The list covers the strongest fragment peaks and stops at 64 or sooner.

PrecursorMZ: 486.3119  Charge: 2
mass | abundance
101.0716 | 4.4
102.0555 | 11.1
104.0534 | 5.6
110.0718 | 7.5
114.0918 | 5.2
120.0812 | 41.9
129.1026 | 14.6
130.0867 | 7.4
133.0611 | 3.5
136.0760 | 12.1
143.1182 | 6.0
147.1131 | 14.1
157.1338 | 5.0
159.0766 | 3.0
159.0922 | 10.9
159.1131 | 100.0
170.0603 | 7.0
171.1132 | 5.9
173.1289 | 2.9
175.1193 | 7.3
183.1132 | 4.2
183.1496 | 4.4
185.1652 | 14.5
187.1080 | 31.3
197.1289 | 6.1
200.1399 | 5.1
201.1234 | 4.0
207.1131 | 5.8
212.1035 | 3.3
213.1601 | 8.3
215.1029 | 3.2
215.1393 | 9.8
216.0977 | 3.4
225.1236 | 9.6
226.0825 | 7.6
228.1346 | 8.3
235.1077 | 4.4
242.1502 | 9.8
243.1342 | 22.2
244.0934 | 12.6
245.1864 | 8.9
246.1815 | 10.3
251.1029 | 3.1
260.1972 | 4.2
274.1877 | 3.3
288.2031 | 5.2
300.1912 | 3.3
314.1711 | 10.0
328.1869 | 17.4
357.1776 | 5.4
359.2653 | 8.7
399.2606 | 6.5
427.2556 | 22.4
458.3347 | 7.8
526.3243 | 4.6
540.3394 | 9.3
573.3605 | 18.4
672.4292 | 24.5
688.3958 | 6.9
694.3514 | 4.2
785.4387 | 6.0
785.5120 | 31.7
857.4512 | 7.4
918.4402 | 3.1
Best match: SVIVDVLVK
Confidence: 99%
Mods: none
Chemical formula: C45H82N10O13
Calculated monoisotopic mass: 970.6063 Da
Matched intensity: 48%
Protein match: Adhesion G protein-coupled receptor B2-like isoform X1 (LOC116303512, A0A6P8IPX3)
Termini: one end was not made by the enzyme
Residues the ladder does not order: S1-V2
Peak annotations:
mz,ion
159.1131,a2
785.5120,y7
187.1080,b2
672.4292,y6
427.2556,int VIVD
573.3605,y5
328.1869,int IVD
129.1026,y1-H2O
147.1131,y1
246.1815,y2
314.1711,int VDV
359.2653,y3
458.3347,y4
130.0867,y1-NH3
399.2606,b4
300.1912,b3

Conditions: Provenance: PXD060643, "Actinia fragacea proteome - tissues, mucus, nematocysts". This one is from Actinia fragacea. Recorded for this sample: extract: SDT buffer protein extract, trypsin digest. The proteins had been digested by trypsin. Precursors were fragmented using HCD; instrument: Q Exactive HF.